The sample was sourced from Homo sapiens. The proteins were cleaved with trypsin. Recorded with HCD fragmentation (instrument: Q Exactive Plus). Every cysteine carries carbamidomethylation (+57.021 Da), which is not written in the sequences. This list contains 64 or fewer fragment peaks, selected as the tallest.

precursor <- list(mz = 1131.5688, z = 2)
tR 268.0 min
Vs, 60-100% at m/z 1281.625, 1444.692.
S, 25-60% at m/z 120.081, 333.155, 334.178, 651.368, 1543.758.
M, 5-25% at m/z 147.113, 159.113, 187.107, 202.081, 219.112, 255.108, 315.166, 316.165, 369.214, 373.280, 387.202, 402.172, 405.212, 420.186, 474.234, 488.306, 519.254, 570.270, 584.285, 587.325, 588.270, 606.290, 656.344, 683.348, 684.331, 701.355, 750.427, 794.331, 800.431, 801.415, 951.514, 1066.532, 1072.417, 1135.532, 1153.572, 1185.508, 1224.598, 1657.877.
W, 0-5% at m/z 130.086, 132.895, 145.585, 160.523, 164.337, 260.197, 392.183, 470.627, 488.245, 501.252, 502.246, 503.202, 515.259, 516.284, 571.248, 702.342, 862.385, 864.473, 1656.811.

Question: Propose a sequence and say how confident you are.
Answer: SVFANSLVYGASDSNVYDLLK
ID confidence: 99%

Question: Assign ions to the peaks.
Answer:
| m/z | ion |
|---|---|
| 120.081 | imm(F) |
| 130.086 | y1-NH3 |
| 147.113 | y1 |
| 159.113 | a2 |
| 187.107 | b2 |
| 202.081 | int. NS |
| 219.112 | int. FA |
| 260.197 | y2 |
| 315.166 | int. NSL |
| 316.165 | b3-H2O |
| 333.155 | int. FAN |
| 334.178 | b3 |
| 373.280 | y3 |
| 387.202 | b4-H2O |
| 392.183 | int. YDL |
| 405.212 | b4 |
| 420.186 | int. FANS |
| 488.306 | y4 |
| 519.254 | b5 |
| 588.270 | b6-H2O |
| 606.290 | b6 |
| 651.368 | y5 |
| 701.355 | b7-H2O |
| 702.342 | b7-NH3 |
| 750.427 | y6 |
| 800.431 | b8-H2O |
| 801.415 | b8-NH3 |
| 864.473 | y7 |
| 951.514 | y8 |
| 1066.532 | y9 |
| 1153.572 | y10 |
| 1224.598 | y11 |
| 1281.625 | y12 |
| 1444.692 | y13 |
| 1543.758 | y14 |

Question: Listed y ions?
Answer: y1, y2, y3, y4, y5, y6, y7, y8, y9, y10, y11, y12, y13 and y14.

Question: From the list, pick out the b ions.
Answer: b2, b3, b4, b5 and b6.

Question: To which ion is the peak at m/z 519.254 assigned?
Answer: m/z: 519.254 | Ion: b5 | Description: the first 5 residues (SVFAN), charge 1+